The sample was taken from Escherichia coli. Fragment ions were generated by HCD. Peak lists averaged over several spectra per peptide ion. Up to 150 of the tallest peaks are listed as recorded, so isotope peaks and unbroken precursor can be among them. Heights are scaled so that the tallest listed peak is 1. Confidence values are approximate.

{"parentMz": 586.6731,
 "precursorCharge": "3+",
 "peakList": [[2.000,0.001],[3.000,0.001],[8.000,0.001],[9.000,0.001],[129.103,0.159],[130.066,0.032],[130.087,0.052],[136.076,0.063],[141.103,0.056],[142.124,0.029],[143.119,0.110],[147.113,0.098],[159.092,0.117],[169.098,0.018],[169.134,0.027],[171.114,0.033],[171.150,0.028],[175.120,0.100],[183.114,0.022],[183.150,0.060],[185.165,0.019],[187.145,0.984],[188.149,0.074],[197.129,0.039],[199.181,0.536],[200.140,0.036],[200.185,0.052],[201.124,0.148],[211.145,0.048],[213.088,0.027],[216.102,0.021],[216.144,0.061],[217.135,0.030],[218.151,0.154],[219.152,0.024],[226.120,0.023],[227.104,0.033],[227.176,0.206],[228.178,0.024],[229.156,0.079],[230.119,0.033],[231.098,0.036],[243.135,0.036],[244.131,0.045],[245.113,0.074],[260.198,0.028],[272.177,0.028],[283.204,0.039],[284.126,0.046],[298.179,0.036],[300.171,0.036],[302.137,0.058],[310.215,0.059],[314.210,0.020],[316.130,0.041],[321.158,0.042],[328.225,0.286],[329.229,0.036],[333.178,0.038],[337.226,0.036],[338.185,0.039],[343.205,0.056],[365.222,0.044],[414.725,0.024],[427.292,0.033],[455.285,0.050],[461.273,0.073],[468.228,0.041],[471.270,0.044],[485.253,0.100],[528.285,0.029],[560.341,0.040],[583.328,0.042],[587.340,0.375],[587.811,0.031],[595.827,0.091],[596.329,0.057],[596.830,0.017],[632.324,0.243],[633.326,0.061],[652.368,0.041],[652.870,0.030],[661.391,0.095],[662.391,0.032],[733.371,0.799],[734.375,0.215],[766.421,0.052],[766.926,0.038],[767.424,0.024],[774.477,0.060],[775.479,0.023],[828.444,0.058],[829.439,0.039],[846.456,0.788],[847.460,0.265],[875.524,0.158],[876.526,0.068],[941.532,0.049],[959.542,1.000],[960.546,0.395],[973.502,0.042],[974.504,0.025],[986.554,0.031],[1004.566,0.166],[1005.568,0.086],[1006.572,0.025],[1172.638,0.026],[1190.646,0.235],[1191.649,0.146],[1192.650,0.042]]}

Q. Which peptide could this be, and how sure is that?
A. ILDLIWETLTVKDAK
Estimated probability: 99%

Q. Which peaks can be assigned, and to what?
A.
- 199.181: a2
- 1190.646: y10
- 227.176: b2
- 1004.566: y9
- 129.103: y1-H2O
- 875.524: y8
- 218.151: y2
- 201.124: y2-NH3
- 1191.649: y10 isotope
- 159.092: immonium W
- 147.113: y1
- 661.391: y6
- 595.827: y10++
- 1005.568: y9 isotope
- 461.273: y4
- 876.526: y8 isotope
- 774.477: y7
- 596.329: y10++ isotope
- 130.087: y1-NH3
- 766.421: y13++
- 200.185: a2 isotope
- 455.285: b4
- 1192.650: y10 2nd isotope
- 652.368: y11++
- 560.341: y5
- 333.178: y3
- 766.926: y13++ isotope
- 200.140: y2-H2O
- 427.292: a4
- 662.391: y6 isotope
- 986.554: y9-H2O
- 652.870: y11++ isotope
- 528.285: int(DLIW)
- 1172.638: y10-H2O
- 1006.572: y9 2nd isotope
- 767.424: y13++ 2nd isotope
- 228.178: b2 isotope
- 219.152: y2 isotope
- 775.479: y7 isotope
- 314.210: a3
- 596.830: y10++ 2nd isotope

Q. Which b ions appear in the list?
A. b2 and b4.

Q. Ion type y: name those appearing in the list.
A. y1, y2, y3, y4, y5, y6, y7, y8, y9, y10, y11 and y13.